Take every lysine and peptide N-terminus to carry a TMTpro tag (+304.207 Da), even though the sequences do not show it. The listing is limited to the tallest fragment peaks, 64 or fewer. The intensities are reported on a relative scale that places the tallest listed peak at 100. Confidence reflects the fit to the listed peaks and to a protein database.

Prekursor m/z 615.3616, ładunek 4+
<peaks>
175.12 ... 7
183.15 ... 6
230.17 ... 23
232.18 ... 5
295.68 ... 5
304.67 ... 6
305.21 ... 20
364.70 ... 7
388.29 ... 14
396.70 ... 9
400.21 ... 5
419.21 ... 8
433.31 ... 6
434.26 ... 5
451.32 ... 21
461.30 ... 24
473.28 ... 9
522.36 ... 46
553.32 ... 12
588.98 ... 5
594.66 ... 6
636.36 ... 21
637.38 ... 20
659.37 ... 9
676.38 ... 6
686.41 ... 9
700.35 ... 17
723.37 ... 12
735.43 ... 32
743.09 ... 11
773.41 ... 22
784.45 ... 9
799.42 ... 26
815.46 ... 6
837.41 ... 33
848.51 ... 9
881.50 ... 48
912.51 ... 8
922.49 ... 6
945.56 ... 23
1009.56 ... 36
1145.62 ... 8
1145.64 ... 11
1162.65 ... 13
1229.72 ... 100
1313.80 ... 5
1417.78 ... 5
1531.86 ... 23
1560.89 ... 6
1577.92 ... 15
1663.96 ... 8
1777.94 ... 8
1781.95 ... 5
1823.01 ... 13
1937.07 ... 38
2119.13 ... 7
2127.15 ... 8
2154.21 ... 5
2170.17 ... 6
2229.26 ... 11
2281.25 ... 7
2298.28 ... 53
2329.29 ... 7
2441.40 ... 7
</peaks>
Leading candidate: ERIEAQNKPFDAK, 0.99
PTMs: only the fixed ones; Chemical formula: C91[13C]21H183N23[15N]6O31; Theoretical neutral mass: 2457.4161 Da; Intensity explained: 37%; Cleavages seen: 8 of 12; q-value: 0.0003; Precursor neutral mass: 2457.417 Da; Order not fixed by the main ion series: I3-N7
Peaks accounted for: 451.32 (y(1)), 522.36 (y(2)), 637.38 (y(3)), 784.45 (y(4)), 881.50 (y(5)), 1313.80 (y(6)), 434.26 (b(1)), 295.68 (b(2)^2+), 1145.62 (b(7)), 1577.92 (b(8)), 1937.07 (b(11)), 433.31 (y(1)-H2O), 686.41 (b(3)-NH3), 815.46 (b(4)-NH3), 1560.89 (b(8)-NH3), 1229.72 (precursor^2+), 305.21 (cleaved tag)

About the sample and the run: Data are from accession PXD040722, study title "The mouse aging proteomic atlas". This one is from Mus musculus. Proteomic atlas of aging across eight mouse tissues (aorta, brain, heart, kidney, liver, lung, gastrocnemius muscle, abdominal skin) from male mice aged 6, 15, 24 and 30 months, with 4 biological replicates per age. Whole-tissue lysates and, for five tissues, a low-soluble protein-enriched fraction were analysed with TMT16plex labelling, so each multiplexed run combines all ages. Conditions of this sample: strain: C57BL/6J; genotype: wild type; mixed in run: ages 6, 15, 24 and 30 months. Protease for the digest: trypsin. MS used: Orbitrap Fusion Lumos.